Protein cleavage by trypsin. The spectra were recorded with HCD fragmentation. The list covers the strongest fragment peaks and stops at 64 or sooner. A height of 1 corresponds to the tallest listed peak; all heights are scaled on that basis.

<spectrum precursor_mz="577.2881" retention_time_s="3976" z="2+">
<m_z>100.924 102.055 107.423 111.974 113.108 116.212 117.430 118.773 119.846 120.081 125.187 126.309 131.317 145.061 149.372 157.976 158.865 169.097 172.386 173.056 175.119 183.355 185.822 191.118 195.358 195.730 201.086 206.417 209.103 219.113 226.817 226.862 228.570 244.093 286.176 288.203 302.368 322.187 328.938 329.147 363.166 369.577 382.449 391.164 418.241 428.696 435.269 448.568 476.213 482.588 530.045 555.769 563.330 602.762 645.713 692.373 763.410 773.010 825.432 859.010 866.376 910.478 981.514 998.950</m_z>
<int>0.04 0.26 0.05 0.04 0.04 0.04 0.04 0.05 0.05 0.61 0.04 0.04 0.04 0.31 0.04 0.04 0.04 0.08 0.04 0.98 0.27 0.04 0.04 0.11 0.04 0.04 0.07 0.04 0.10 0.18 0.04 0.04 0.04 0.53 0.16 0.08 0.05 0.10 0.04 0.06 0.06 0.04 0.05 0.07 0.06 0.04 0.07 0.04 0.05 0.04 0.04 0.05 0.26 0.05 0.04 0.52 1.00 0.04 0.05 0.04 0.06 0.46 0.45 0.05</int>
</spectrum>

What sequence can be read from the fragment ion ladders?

For precursor m/z 577.2881 and charge 2+: neutral mass 1152.562 Da.

y series | from C-terminus | start H2O + H+ (19.018):
y1 175.119: +156.101 = R
y2 288.203: +113.084 = L/I
y3 435.269: +147.066 = F
y4 563.330: +128.061 = Q
y5 692.373: +129.043 = E
y6 763.410: +71.037 = A
y7 910.478: +147.068 = F
y8 981.514: +71.036 = A
Whole peptide (MH+) minus the last y ion: 172.05 = possibly D + G (order not shown)

b ladder (N-terminus first), start = proton (1.007):
b 173.056: +172.049 = possibly D + G (order not shown)
b 244.093: +71.037 = A
b 391.164: +147.071 = F
b 866.376: +475.212 = a gap (residues unknown)
From the last b ion to the whole peptide (MH+ - H2O): 269.18 = possibly L/I + R (order not shown)

That gives (172.049 Da)AFAEQFLR; these steps do not settle the rest. Mass does not tell L from I, so L stands for either.

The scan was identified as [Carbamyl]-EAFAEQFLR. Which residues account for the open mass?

172.049 Da is [Carbamyl]-E, whose residues add up to 172.048.
The peptide's calculated mass is 1152.556 Da.

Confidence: 0.99
Marked peaks: [(763.410, "y6"), (173.056, "b1"), (120.081, "Imm-F"), (244.093, "b2"), (692.373, "y5"), (910.478, "y7"), (981.514, "y8"), (145.061, "a1"), (175.119, "y1"), (102.055, "Imm-E"), (563.330, "y4"), (219.113, "int(AF)"), (191.118, "int(AF-CO)"), (288.203, "y2"), (435.269, "y3"), (391.164, "b3"), (201.086, "int(AE)"), (866.376, "b7"), (329.147, "int(AEQ)"), (418.241, "y3-NH3"), (363.166, "a3"), (476.213, "int(FAEQ)")]